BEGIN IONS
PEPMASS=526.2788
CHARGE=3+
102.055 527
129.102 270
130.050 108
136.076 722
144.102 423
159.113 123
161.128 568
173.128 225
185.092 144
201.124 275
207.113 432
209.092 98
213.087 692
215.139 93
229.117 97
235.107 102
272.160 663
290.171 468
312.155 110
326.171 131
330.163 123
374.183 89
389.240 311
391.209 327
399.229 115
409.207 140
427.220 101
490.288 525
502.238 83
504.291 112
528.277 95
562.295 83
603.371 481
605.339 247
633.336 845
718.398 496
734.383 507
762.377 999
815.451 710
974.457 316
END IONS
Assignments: 290.171 -> y2; 389.240 -> y3; 490.288 -> y4; 603.371 -> y5; 718.398 -> y6; 815.451 -> y7; 235.107 -> b2; 391.209 -> b3; 504.291 -> b4; 633.336 -> b5; 762.377 -> b6; 974.457 -> b8; 129.102 -> y1-H2O; 272.160 -> y2-H2O; 374.183 -> b3-NH3; 207.113 -> a2; 605.339 -> a5; 734.383 -> a6; 173.128 -> int. TV-CO; 185.092 -> int. PD-CO; 201.124 -> int. TV; 213.087 -> int. PD; 215.139 -> int. LT; 229.117 -> int. DL; 326.171 -> int. PDL; 427.220 -> int. PDLT; 528.277 -> int. RLEE; 562.295 -> int. YRLE; 102.055 -> immonium E; 136.076 -> immonium Y
Peptide call: AYRLEEPDLTVE[Methyl]K (confidence 50%); or AYRLEEPDLTVEK[Methyl] (confidence 40%)
Positional isomers that this scan does not fully resolve.
Source protein: Phosphoenolpyruvate-protein phosphotransferase (ptsI, P08838)
Protein positions: 18-30
Measured neutral mass: 1575.815 Da

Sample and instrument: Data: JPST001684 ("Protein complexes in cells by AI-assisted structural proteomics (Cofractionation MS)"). Biological source: Bacillus subtilis subsp. subtilis str. 168. The proteins had been digested by trypsin. Recorded on Q Exactive.